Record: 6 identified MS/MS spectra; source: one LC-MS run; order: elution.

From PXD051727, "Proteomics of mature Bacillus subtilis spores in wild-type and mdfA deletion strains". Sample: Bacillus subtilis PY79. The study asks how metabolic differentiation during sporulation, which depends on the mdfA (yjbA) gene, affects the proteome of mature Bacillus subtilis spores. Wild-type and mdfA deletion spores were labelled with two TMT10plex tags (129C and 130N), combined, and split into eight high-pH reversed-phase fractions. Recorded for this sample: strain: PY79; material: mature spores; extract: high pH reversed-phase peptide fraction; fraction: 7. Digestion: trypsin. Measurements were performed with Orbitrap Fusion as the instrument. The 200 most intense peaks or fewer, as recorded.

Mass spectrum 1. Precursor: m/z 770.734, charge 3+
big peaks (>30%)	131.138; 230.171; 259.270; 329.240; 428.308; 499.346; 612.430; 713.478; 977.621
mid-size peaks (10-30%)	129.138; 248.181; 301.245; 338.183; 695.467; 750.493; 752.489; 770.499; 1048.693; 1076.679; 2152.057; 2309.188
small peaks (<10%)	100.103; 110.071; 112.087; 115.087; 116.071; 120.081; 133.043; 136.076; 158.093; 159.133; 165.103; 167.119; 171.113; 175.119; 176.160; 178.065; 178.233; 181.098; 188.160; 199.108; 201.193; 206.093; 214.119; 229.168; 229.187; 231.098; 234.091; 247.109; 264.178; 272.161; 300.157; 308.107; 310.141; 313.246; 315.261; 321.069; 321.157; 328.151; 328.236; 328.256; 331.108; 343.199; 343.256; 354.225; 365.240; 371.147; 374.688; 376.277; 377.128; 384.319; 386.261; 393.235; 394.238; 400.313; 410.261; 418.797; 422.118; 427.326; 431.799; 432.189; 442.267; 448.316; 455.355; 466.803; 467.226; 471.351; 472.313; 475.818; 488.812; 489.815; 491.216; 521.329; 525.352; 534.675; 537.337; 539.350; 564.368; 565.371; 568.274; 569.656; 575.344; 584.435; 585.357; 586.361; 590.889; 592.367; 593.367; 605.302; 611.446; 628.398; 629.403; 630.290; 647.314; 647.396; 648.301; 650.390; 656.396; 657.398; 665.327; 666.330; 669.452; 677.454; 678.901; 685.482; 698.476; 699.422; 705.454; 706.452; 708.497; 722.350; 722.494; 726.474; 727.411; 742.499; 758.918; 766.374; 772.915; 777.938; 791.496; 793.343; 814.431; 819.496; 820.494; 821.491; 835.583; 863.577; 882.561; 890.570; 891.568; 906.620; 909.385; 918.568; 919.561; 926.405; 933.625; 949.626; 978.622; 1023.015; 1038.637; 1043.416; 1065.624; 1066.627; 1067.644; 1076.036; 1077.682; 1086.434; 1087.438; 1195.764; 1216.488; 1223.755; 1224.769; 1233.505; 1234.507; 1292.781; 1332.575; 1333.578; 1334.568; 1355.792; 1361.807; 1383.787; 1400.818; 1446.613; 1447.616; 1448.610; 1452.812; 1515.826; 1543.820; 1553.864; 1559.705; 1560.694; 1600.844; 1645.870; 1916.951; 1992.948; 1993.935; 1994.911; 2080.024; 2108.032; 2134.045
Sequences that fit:
- [+229.1629]-YK[+229.1629]INVFC[+57.0215]C[+57.0215]TPTEYR with an M+1 precursor, 99%
Bonds covered: 13 of 13; Taxon: Bacillus subtilis
Labelled peaks: 112.087 = Imm-R-17; 120.081 = Imm-F; 129.138 = reporter; 131.138 = reporter; 133.043 = Imm-C(cam); 136.076 = Imm-Y; 158.093 = y1-17; 175.119 = y1; 230.171 = whole tag; 300.157 = internal TPT; 310.141 = internal PTE-18; 321.157 = y2-17; 328.151 = internal PTE; 338.183 = y2; 365.240 = a1; 374.688 = y6-18^2+; 393.235 = b1; 394.238 = b1 M+1; 422.118 = internal C[+57.0215]C[+57.0215]T; 467.226 = y3; 491.216 = internal PTEY; 568.274 = y4; 647.314 = y5-18; 648.301 = y5-17; 665.327 = y5; 666.330 = y5 M+1; 722.494 = a2; 750.493 = b2; 766.374 = y6; 814.431 = b9-17^2+; 835.583 = a3; 863.577 = b3; 909.385 = y7-17; 926.405 = y7; 949.626 = a4; 977.621 = b4; 978.622 = b4 M+1; 1048.693 = a5; 1076.679 = b5; 1077.682 = b5 M+1; 1086.434 = y8; 1087.438 = y8 M+1; 1195.764 = a6; 1216.488 = y9-17; 1223.755 = b6; 1233.505 = y9; 1234.507 = y9 M+1; 1332.575 = y10; 1333.578 = y10 M+1; 1355.792 = a7; 1383.787 = b7; 1446.613 = y11; 1447.616 = y11 M+1; 1448.610 = y11 M+2; 1515.826 = a8; 1543.820 = b8; 1559.705 = y12; 1916.951 = y13; 2309.188 = precursor

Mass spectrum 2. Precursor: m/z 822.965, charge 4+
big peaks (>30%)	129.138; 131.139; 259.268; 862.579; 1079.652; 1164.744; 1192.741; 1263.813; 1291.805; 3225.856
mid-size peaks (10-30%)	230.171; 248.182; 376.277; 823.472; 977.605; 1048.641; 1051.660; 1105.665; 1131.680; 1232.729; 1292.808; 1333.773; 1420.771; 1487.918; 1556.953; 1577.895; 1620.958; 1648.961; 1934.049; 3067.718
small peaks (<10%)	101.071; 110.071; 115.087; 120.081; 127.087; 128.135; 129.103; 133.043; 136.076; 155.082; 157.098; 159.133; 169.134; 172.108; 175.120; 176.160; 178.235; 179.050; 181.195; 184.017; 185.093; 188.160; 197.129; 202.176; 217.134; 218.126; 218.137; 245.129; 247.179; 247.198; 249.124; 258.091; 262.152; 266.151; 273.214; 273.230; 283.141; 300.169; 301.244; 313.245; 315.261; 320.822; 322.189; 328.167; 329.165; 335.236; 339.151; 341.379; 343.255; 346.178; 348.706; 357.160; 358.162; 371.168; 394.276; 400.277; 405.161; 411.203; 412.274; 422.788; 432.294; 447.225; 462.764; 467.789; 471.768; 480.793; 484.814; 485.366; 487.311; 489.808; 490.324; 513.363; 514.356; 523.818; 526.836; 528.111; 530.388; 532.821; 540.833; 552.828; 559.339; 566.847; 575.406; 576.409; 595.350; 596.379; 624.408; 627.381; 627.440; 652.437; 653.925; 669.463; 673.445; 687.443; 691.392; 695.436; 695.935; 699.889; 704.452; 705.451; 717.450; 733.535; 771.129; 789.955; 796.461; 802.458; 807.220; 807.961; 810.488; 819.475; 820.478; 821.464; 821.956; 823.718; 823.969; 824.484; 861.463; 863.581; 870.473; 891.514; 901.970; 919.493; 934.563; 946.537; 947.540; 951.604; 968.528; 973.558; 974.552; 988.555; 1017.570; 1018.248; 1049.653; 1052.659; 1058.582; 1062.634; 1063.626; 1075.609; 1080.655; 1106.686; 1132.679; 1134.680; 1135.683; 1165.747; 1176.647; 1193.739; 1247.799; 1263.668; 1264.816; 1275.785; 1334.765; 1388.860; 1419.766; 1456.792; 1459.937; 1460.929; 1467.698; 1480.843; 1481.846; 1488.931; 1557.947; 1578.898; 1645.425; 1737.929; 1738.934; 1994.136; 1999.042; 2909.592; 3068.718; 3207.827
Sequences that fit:
- [+229.1629]-IGIRPGQQIVPVC[+57.0215]PFTTM[+15.9949]AN[+0.9840]EK[+229.1629]K[+229.1629], 90%
Bonds covered: 17 of 22; Taxon: Bacillus subtilis
Labelled peaks: 101.071 = Imm-Q; 120.081 = Imm-F; 128.135 = reporter; 129.138 = reporter; 131.139 = reporter; 133.043 = Imm-C(cam); 230.171 = whole tag; 283.141 = internal PGQ; 315.261 = a1; 328.167 = internal PFT-18; 335.236 = b4^2+; 343.255 = b1; 346.178 = internal PFT; 357.160 = internal PVC[+57.0215]; 358.162 = internal PVC[+57.0215] M+1; 376.277 = y1; 400.277 = b2; 405.161 = internal C[+57.0215]PF; 411.203 = internal PGQQ; 412.274 = b6^2+; 422.788 = y3-18^2+; 447.225 = internal PFTT; 467.789 = b7-17^2+; 480.793 = y4-17^2+; 485.366 = a3; 513.363 = b3; 652.437 = b4-17; 669.463 = b4; 733.535 = y2; 862.579 = y3; 863.581 = y3 M+1; 934.563 = b7-17; 946.537 = b15^2+; 951.604 = b7; 977.605 = y4; 988.555 = b16-17^2+; 1048.641 = y5; 1049.653 = y5 M+1; 1051.660 = a8; 1052.659 = a8 M+1; 1062.634 = b8-17; 1079.652 = b8; 1080.655 = b8 M+1; 1131.680 = y6-64; 1132.679 = y6-64 M+1; 1164.744 = a9; 1165.747 = a9 M+1; 1192.741 = b9; 1193.739 = b9 M+1; 1232.729 = y7-64; 1263.813 = a10; 1264.816 = a10 M+1; 1291.805 = b10; 1292.808 = b10 M+1; 1333.773 = y8-64; 1334.765 = y8-64 M+1; 1388.860 = b11; 1459.937 = a12; 1460.929 = a12 M+1; 1480.843 = y9-64; 1481.846 = y9-64 M+1; 1487.918 = b12; 1488.931 = b12 M+1; 1577.895 = y10-64; 1578.898 = y10-64 M+1; 1737.929 = y11-64; 1738.934 = y11-64 M+1; 1934.049 = y13-64

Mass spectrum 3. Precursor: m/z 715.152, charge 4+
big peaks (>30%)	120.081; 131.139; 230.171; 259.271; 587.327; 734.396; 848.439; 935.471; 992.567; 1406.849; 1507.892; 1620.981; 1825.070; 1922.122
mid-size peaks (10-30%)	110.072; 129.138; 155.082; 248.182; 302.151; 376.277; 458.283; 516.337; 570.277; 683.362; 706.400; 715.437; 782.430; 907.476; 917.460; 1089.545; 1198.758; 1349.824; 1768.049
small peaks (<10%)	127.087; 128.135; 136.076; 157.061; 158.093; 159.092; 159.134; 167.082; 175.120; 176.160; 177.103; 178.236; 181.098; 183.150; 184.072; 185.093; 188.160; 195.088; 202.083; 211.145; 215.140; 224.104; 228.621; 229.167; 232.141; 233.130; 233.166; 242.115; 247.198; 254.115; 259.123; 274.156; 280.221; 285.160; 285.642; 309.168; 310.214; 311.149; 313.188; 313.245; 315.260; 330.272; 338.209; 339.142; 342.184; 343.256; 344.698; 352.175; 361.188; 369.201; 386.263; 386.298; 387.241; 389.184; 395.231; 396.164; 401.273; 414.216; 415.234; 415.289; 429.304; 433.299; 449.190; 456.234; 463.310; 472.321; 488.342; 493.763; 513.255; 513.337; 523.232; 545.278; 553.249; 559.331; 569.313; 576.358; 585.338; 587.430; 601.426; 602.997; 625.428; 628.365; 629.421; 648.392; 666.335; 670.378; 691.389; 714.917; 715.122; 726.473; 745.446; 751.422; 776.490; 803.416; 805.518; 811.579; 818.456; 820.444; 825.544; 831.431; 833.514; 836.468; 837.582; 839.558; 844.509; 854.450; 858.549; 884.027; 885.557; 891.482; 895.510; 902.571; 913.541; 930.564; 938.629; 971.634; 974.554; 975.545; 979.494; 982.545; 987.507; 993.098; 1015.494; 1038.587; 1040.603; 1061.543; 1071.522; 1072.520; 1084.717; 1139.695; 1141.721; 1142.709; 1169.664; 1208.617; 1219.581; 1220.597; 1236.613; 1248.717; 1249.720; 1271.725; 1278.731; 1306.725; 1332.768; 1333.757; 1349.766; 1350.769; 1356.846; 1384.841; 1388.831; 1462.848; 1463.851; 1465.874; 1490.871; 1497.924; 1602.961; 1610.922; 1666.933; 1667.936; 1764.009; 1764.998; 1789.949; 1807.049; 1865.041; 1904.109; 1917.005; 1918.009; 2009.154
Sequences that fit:
- [+229.1629]-IDEFNSPGFITGK[+229.1629]PLVLGGSHGR with an M+1 precursor, 99%
Bonds covered: 22 of 22; Taxon: Bacillus subtilis
Labelled peaks: 110.072 = Imm-H; 120.081 = Imm-F; 127.087 = internal PG-28; 128.135 = reporter; 129.138 = reporter; 131.139 = reporter; 155.082 = internal PG; 158.093 = y1-17; 167.082 = internal SP-18; 175.120 = y1; 183.150 = internal PL-28; 184.072 = internal NS-18; 185.093 = internal SP; 195.088 = internal HG; 202.083 = internal NS; 211.145 = internal PL; 215.140 = internal IT; 224.104 = internal SPG-18; 228.621 = y4^2+; 230.171 = whole tag; 232.141 = y2; 242.115 = internal SPG; 285.642 = y6^2+; 302.151 = internal PGF; 310.214 = internal PLV; 315.260 = a1; 339.142 = internal GGSH; 342.184 = y7^2+; 343.256 = b1; 352.175 = y3-17; 369.201 = y3; 389.184 = internal SPGF; 415.234 = internal PGFI; 415.289 = internal GK[+229.1629]; 456.234 = y4; 458.283 = b2; 513.255 = y5; 516.337 = internal TGK[+229.1629]; 553.249 = y6-17; 559.331 = a3; 569.313 = b3-18; 570.277 = y6; 587.327 = b3; 625.428 = internal GK[+229.1629]PL; 629.421 = internal ITGK[+229.1629]; 666.335 = y7-17; 683.362 = y7; 706.400 = a4; 734.396 = b4; 745.446 = y13-18^2+; 782.430 = y8; 820.444 = a5; 848.439 = b5; 895.510 = y9; 907.476 = a6; 917.460 = b6-18; 935.471 = b6; 974.554 = y10-18; 975.545 = y10-17; 992.567 = y10; 1015.494 = b7-17; 1072.520 = b8-17; 1089.545 = b8; 1208.617 = a9; 1219.581 = b9-17; 1236.613 = b9; 1349.824 = y11; 1388.831 = y12-18; 1406.849 = y12; 1490.871 = y13-17; 1507.892 = y13; 1602.961 = y14-18; 1620.981 = y14; 1768.049 = y15; 1807.049 = y16-18; 1825.070 = y16; 1865.041 = b13; 1904.109 = y17-18; 1922.122 = y17; 2009.154 = y18

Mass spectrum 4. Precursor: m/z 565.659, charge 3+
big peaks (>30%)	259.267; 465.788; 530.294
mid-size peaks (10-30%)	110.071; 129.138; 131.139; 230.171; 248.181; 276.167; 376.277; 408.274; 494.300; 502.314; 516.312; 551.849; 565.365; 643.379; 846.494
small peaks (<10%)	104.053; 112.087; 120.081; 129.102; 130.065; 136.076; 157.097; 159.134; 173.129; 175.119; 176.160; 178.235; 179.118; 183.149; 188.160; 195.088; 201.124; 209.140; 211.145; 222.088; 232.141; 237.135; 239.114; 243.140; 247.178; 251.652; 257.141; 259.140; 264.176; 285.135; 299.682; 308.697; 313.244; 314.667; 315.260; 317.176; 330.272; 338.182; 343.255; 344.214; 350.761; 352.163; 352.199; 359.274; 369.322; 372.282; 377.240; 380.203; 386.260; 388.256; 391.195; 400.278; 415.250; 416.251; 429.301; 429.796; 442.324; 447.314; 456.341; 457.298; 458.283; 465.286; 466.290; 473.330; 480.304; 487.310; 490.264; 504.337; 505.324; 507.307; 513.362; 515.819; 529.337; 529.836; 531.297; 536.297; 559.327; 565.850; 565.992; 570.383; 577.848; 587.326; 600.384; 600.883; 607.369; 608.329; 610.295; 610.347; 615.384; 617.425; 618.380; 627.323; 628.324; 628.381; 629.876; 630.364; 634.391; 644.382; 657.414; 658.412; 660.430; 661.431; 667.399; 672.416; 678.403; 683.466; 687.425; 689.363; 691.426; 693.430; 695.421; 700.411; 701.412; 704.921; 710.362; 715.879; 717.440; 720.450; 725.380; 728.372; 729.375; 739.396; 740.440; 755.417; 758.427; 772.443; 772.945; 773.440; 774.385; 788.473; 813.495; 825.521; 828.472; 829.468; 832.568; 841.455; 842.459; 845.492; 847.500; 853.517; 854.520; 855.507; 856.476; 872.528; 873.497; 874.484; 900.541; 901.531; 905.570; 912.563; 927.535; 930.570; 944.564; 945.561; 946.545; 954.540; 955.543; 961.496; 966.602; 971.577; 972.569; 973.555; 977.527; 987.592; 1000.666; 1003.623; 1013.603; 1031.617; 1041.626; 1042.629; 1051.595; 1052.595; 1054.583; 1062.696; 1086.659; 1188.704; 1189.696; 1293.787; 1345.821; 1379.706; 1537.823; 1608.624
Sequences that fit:
- [+229.1629]-WNIPLLTHVDTR with an M+1 precursor, 99%
Bonds covered: 11 of 11; Taxon: Bacillus subtilis
Labelled peaks: 110.071 = Imm-H; 112.087 = Imm-R-17; 129.138 = reporter; 131.139 = reporter; 175.119 = y1; 230.171 = whole tag; 259.140 = y2-17; 276.167 = y2; 338.182 = internal THV; 352.163 = internal HVD; 352.199 = internal LTH; 388.256 = a1; 391.195 = y3; 416.251 = b1; 465.286 = internal LLTH; 466.290 = internal LLTH M+1; 490.264 = y4; 530.294 = b2; 531.297 = b2 M+1; 559.327 = precursor-18^3+; 610.295 = y5-17; 615.384 = a3; 627.323 = y5; 628.324 = y5 M+1; 643.379 = b3; 644.382 = b3 M+1; 710.362 = y6-18; 728.372 = y6; 729.375 = y6 M+1; 825.521 = a5; 841.455 = y7; 842.459 = y7 M+1; 853.517 = b5; 854.520 = b5 M+1; 954.540 = y8; 955.543 = y8 M+1; 966.602 = b6; 1051.595 = y9; 1052.595 = y9 M+1

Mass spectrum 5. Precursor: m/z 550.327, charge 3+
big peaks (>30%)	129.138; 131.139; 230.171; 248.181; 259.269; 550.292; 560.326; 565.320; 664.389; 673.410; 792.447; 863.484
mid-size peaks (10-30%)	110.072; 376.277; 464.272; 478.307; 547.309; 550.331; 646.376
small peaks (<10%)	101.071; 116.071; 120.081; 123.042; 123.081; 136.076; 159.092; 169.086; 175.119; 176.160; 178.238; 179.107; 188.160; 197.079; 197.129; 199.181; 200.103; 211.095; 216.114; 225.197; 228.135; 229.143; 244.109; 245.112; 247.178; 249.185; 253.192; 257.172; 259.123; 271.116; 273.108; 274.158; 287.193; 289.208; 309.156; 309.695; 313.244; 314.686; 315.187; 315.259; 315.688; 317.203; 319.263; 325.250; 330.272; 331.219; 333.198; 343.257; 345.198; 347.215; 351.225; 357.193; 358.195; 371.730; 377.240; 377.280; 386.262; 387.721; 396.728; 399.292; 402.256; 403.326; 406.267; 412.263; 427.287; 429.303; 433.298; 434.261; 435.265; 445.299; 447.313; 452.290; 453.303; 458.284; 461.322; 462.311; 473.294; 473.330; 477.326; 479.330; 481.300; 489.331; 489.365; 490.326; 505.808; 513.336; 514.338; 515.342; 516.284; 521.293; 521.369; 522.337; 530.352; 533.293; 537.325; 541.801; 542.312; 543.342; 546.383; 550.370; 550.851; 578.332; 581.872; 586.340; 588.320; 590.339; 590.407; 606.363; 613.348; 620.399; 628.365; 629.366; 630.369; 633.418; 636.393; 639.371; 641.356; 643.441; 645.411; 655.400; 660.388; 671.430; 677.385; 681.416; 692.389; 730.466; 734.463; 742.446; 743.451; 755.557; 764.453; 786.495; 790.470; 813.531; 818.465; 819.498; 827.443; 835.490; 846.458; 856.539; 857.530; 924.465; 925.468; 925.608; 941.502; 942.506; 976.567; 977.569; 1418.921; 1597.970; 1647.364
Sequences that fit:
- [+229.1629]-SFTVQALLDS[-18.0106]K[+229.1629], 90%
Bonds covered: 10 of 10; Taxon: Bacillus subtilis
Labelled peaks: 101.071 = Imm-Q; 120.081 = Imm-F; 129.138 = reporter; 131.139 = reporter; 200.103 = internal QA; 228.135 = internal VQ; 230.171 = whole tag; 289.208 = a1; 317.203 = b1; 376.277 = y1; 377.280 = y1 M+1; 427.287 = y2-18; 445.299 = y2; 464.272 = b2; 537.325 = a3; 542.312 = y3-18; 547.309 = b3-18; 550.331 = precursor^3+; 560.326 = y3; 565.320 = b3; 636.393 = a4; 646.376 = b4-18; 655.400 = y4-18; 664.389 = b4; 673.410 = y4; 764.453 = a5; 786.495 = y5; 792.447 = b5; 835.490 = a6; 846.458 = b6-17; 857.530 = y6; 863.484 = b6; 976.567 = b7; 977.569 = b7 M+1

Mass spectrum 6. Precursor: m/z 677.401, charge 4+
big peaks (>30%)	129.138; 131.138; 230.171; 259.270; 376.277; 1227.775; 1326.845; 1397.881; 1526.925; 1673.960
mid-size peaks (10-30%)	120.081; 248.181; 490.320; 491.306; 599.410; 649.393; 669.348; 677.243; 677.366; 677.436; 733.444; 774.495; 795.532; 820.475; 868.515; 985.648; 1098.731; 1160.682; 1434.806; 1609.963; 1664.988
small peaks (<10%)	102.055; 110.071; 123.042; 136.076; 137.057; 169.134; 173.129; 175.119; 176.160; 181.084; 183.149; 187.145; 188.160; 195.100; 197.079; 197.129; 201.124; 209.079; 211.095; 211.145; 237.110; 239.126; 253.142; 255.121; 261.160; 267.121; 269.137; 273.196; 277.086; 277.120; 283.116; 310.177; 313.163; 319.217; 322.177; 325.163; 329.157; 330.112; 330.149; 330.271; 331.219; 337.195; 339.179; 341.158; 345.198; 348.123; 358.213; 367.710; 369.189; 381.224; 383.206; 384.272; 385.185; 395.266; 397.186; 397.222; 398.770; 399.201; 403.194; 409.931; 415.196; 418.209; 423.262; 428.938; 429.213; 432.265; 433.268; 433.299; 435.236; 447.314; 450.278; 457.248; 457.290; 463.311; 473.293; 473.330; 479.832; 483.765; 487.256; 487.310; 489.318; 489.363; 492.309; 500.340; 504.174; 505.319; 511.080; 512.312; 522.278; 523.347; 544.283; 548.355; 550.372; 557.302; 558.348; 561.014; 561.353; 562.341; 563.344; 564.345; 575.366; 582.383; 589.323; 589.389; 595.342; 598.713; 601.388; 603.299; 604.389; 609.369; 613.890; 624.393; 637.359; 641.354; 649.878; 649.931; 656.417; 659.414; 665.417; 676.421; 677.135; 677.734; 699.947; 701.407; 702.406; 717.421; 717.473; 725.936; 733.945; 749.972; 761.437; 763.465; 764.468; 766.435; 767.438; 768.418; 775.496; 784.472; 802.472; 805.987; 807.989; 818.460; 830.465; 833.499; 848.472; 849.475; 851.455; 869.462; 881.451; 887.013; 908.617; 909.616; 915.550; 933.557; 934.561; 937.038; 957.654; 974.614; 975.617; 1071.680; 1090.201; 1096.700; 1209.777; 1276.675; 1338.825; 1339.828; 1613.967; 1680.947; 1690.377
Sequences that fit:
- [+229.1629]-TTK[+229.1629]PVLEVAEM[+15.9949]VLSGSVNK[+229.1629] with an M+1 precursor, 99%
Bonds covered: 16 of 18; Taxon: Bacillus subtilis
Labelled peaks: 102.055 = Imm-E; 129.138 = reporter; 131.138 = reporter; 169.134 = internal PV-28; 173.129 = internal LS-28; 197.129 = internal PV; 201.124 = internal LS; 230.171 = whole tag; 277.086 = internal EM[+15.9949]; 330.112 = internal AEM[+15.9949]-18; 331.219 = b1; 348.123 = internal AEM[+15.9949]; 376.277 = y1; 395.266 = b3^2+; 432.265 = b2; 433.268 = b2 M+1; 473.293 = y2-17; 490.320 = y2; 589.389 = y3; 733.444 = y5; 802.472 = y6-18; 820.475 = y6; 887.013 = b12^2+; 915.550 = y7-18; 933.557 = y7; 934.561 = y7 M+1; 957.654 = a5; 985.648 = b5; 1098.731 = b6; 1227.775 = b7; 1326.845 = b8; 1397.881 = b9; 1526.925 = b10; 1609.963 = b11-64; 1673.960 = b11